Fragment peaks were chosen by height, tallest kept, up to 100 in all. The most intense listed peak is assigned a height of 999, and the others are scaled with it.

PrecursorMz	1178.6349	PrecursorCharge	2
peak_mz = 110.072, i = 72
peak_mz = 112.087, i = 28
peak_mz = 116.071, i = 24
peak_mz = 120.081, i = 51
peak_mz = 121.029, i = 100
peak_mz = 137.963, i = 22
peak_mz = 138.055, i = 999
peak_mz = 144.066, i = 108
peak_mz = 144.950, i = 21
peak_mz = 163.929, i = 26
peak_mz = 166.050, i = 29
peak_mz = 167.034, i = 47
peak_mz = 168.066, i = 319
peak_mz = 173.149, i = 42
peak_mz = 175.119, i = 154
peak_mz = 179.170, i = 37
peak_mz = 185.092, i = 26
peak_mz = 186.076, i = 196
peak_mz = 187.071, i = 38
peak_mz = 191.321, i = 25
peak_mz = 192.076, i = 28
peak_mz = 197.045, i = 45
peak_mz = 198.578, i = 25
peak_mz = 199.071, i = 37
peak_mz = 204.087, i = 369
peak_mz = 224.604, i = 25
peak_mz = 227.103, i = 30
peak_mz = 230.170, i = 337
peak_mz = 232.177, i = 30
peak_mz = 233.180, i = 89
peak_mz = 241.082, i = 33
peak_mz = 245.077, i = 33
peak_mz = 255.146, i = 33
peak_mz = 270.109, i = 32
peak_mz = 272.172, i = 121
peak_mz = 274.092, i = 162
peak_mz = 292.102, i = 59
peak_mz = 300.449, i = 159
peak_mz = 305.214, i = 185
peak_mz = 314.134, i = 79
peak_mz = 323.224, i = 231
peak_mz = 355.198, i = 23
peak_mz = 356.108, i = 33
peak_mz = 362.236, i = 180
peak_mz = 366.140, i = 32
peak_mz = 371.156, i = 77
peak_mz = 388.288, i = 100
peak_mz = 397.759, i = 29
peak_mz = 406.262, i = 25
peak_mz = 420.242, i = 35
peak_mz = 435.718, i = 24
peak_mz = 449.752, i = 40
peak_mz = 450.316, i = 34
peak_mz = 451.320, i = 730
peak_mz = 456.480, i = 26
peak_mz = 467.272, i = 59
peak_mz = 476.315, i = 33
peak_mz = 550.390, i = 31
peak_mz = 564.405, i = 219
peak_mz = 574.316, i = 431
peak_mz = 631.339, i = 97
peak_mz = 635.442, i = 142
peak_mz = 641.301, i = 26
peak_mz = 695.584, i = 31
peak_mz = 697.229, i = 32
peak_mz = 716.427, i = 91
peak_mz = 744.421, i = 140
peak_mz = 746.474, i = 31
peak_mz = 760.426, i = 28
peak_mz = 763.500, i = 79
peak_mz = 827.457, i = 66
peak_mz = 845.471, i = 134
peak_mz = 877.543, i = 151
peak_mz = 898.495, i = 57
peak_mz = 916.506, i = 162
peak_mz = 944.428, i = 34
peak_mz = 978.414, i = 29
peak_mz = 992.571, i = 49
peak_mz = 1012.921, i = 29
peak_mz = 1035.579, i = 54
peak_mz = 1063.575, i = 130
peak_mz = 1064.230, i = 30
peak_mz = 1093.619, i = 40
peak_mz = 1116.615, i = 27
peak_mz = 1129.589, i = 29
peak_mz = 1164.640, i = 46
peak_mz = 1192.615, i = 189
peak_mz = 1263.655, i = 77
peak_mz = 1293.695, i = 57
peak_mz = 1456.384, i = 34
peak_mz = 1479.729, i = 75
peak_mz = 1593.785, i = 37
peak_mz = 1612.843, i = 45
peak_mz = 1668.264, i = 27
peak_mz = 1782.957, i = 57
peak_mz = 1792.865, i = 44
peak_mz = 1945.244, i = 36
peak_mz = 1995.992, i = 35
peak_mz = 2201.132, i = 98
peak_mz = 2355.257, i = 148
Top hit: [TMTpro]-GPDGLTAFEATDNQAIK[TMTpro], 99%
Mods: a TMTpro tag on the N-terminus and a TMTpro tag on K17
Chemical formula: C91[13C]14H168N22[15N]4O34
Monoisotopic mass: 2355.2567 Da
Mass error: -0.6 ppm
Cleavages seen: 15 of 16
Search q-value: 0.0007
From protein: Myotrophin (MTPN, P58546)
Position in protein: 98-114
Order not fixed by the main ion series: P2-D3
Fragment assignments:
mz,ion
451.320,y1
574.316,b3
564.405,y2
1192.615,b9
305.214,cleaved tag
362.236,b1
916.506,b7
877.543,y5
635.442,y3
744.421,b5
845.471,b6
1063.575,b8
631.339,b4
716.427,a5
763.500,y4
1263.655,b10
1479.729,b12
827.457,b6-H2O
1782.957,y14
898.495,b7-H2O
1293.695,y9
1035.579,a8
120.081,imm F
992.571,y6
1612.843,y12
1792.865,b15
1093.619,y7
1593.785,b13
270.109,PDG internal
746.474,y4-NH3

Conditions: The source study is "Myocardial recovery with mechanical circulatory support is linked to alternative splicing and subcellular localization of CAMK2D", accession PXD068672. The sample material stems from Homo sapiens. Sample details: material: left ventricular myocardium. Proteins were proteolysed with trypsin. Instrument: Q Exactive HF-X. Fragments with a clear isotope pattern were recalculated as singly charged ions.